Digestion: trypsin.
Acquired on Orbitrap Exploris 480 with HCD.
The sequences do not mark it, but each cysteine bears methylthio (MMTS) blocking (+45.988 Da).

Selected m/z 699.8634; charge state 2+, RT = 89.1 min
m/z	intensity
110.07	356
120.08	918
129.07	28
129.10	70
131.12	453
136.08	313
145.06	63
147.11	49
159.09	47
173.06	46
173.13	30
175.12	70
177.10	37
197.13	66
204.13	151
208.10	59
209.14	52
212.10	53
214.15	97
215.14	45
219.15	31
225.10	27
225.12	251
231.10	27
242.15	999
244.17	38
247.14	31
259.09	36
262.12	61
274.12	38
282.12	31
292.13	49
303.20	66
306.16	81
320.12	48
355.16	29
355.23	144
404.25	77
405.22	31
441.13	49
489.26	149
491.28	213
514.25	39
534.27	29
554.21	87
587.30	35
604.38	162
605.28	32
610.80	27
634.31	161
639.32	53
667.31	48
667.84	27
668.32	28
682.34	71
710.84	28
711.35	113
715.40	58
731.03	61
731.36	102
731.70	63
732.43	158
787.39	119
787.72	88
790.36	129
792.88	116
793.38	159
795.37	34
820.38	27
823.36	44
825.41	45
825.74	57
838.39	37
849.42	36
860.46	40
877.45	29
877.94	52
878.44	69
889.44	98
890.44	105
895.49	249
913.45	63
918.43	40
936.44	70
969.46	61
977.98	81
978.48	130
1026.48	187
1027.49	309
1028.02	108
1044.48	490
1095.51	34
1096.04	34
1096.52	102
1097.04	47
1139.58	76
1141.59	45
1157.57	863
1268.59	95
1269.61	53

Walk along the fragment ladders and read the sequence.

Taking the precursor at m/z 699.8634 with its charge of 2+, we get a neutral mass of 1397.712 Da.

The y series goes from the C-terminus, and its starting value is water plus a proton (19.018):
y1 147.11: +128.09 = K
y2 204.13: +57.02 = G
y3 303.20: +99.07 = V
y4 404.25: +101.05 = T
y5 491.28: +87.03 = S
y7 732.43: +241.15 = a gap that could be L/I + Q
y8 895.49: +163.06 = Y
y9 1044.48: +148.99 = C(+45.99)
y10 1157.57: +113.09 = L/I
Step from the last y ion to MH+: 241.15 = a gap that could be L/I + Q

b series, read from the N-terminus, beginning at a proton (1.007):
b2 242.15: +241.14 = a gap that could be L/I + Q
b3 355.23: +113.08 = L/I
b? 1096.52: +741.29 = an unresolved gap
From: last b ion; to: whole peptide (MH+ - H2O); difference: 284.19 = a gap that could be K + R

What the steps support is (241.14 Da)LCY(241.15 Da)STVGK; they leave the rest open. Each L may be isoleucine.

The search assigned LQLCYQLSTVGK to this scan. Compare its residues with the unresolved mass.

LQ weighs 241.143, for the gap of 241.14.
QL weighs 241.143, for the gap of 241.15.
Its calculated mass is 1397.705 Da, and the precursor gives 1397.712.

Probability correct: 99%
Ions assigned: b2 (242.15), y10 (1157.57), y9 (1044.48), immonium Y (136.08), b2-NH3 (225.12), y8 (895.49), y5 (491.28), y9-H2O (1026.48), y11-H2O(2+) (634.31), y7 (732.43), y2 (204.13), b3 (355.23), b9 (1096.52), a2 (214.15), y11-NH3 (1268.59), internal-QLCY (554.21), y4 (404.25), y1-H2O (129.10), y3 (303.20), y7-NH3 (715.40), y1 (147.11), internal-YQ (292.13), internal-CYQ (441.13)